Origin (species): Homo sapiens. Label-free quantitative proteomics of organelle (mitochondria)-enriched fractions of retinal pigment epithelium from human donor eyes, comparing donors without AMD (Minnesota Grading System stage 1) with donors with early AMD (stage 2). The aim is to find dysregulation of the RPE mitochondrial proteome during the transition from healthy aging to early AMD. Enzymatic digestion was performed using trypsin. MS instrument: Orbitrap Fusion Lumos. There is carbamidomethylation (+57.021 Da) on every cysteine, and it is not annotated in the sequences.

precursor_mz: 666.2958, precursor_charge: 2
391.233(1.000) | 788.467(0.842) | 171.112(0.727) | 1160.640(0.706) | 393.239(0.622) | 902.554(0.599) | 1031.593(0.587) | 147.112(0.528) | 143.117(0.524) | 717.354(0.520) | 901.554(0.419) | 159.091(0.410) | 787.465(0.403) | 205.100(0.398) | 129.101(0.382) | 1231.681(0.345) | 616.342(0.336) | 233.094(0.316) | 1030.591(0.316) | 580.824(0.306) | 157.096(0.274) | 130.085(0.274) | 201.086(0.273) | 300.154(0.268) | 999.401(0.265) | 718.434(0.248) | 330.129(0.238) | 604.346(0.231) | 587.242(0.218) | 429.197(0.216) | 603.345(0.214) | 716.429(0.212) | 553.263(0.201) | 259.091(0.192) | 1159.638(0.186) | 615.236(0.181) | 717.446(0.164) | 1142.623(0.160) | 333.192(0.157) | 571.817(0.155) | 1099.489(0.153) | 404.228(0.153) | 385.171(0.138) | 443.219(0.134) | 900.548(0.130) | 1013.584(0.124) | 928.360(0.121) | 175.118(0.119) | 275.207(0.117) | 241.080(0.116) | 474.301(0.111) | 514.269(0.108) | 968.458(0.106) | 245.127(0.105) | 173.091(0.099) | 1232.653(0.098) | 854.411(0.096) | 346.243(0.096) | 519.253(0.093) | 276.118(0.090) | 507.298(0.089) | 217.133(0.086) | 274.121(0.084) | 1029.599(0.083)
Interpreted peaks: 147.11: y1 | 333.19: y2 | 404.23: y3 | 519.25: y4 | 717.35: y6 | 854.41: y7 | 968.46: y8 | 1099.49: y9 | 233.09: b2 | 615.24: b5 | 928.36: b8 | 999.40: b9 | 129.10: y1-H2O | 130.09: y1-NH3 | 205.10: a2 | 587.24: a5 | 385.17: internal PTDA | 159.09: imm W
Candidate peptides:
- TMMNHPTDAWK: 0.99
Calculated mass: 1330.5798 Da
Bonds covered: 8 of 10
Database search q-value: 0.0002
Protein: Clathrin heavy chain 1 (CLTC, Q00610)
Location: 1377-1387
Precursor neutral mass: 1330.577 Da
Cleavage: one end was not made by the enzyme
Residues the ladder does not order: T1-M2, P6-T7